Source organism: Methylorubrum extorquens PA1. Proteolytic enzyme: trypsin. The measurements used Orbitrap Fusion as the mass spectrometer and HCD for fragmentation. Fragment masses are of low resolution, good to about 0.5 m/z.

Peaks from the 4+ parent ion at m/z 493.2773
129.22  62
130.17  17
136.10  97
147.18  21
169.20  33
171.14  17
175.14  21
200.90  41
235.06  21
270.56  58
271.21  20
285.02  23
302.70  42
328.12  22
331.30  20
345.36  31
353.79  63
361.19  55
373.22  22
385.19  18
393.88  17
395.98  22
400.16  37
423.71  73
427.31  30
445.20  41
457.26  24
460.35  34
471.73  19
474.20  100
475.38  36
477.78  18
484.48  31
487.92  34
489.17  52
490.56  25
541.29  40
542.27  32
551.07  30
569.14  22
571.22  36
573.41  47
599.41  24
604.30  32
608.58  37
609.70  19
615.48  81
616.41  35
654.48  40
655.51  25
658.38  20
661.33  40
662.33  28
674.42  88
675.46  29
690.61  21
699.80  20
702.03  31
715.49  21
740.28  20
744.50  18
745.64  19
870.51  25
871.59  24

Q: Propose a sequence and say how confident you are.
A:
1. SRKPVDGMTKPVTVLGER (prob. 0.99)

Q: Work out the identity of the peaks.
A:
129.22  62 unknown
130.17  17 unknown
136.10  97 unknown
147.18  21 unknown
169.20  33 unknown
171.14  17 unknown
175.14  21 y1
200.90  41 unknown
235.06  21 unknown
270.56  58 unknown
271.21  20 unknown
285.02  23 b5^2
302.70  42 unknown
328.12  22 unknown
331.30  20 unknown
345.36  31 unknown
353.79  63 unknown
361.19  55 y3
373.22  22 unknown
385.19  18 unknown
393.88  17 unknown
395.98  22 unknown
400.16  37 b11^3
423.71  73 unknown
427.31  30 unknown
445.20  41 unknown
457.26  24 y4-NH3
460.35  34 unknown
471.73  19 unknown
474.20  100 y4
475.38  36 y4 M+1
477.78  18 b9-H2O^2
484.48  31 unknown
487.92  34 unknown
489.17  52 precursor-H2O^4
490.56  25 unknown
541.29  40 unknown
542.27  32 unknown
551.07  30 unknown
569.14  22 unknown
571.22  36 unknown
573.41  47 y5
599.41  24 b11^2 or b17^3
604.30  32 unknown
608.58  37 unknown
609.70  19 unknown
615.48  81 unknown
616.41  35 unknown
654.48  40 unknown
655.51  25 unknown
658.38  20 unknown
661.33  40 unknown
662.33  28 unknown
674.42  88 y6
675.46  29 y6 M+1
690.61  21 b13-H2O^2
699.80  20 b13^2
702.03  31 y13^2
715.49  21 unknown
740.28  20 unknown
744.50  18 unknown
745.64  19 unknown
870.51  25 y8
871.59  24 unknown

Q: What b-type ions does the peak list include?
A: b5, b11 and b13.

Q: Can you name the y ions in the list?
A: y1, y3, y4, y5, y6, y8 and y13.

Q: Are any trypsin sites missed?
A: 1: after R2.